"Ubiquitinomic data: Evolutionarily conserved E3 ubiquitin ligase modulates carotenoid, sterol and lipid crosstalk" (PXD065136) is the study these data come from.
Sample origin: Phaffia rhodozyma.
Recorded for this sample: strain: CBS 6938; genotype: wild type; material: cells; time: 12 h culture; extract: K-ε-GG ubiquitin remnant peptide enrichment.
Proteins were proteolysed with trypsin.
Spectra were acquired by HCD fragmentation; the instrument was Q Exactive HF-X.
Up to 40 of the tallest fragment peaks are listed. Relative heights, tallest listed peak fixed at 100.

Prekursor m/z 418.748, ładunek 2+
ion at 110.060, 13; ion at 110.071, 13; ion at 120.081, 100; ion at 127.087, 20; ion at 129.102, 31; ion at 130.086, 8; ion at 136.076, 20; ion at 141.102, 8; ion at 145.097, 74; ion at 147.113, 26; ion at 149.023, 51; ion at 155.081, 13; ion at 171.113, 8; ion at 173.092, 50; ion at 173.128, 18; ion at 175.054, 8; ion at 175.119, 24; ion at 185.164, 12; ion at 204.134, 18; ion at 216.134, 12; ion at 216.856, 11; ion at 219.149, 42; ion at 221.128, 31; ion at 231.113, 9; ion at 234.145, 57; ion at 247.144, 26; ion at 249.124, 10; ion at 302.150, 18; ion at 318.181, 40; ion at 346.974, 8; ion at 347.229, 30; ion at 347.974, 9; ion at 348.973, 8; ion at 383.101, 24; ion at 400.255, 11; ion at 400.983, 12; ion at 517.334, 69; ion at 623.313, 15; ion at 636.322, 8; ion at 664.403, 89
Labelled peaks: 147.113: y1, 234.145: y2, 347.229: y3, 517.334: y5, 664.403: y6, 173.092: b2, 129.102: y1-H2O, 130.086: y1-NH3, 216.134: y2-H2O, 400.255: y4-H2O, 155.081: b2-H2O, 302.150: b3-H2O, 145.097: a2, 171.113: int VA, 219.149: int FV-CO, 221.128: int TF-CO, 231.113: int TF-H2O, 247.144: int FV, 249.124: int TF, 318.181: int FVA, 120.081: Imm-F
Proposed peptides:
#1 ATFVALSK, confident
Intensity explained: 71%
Bond coverage: 5 of 7
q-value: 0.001
Protein match: Small ribosomal subunit protein uS5 (rps2, Q9C1U8)
Taxon: Phaffia rhodozyma
Stretches of unproven order: A1-T2, V4-A5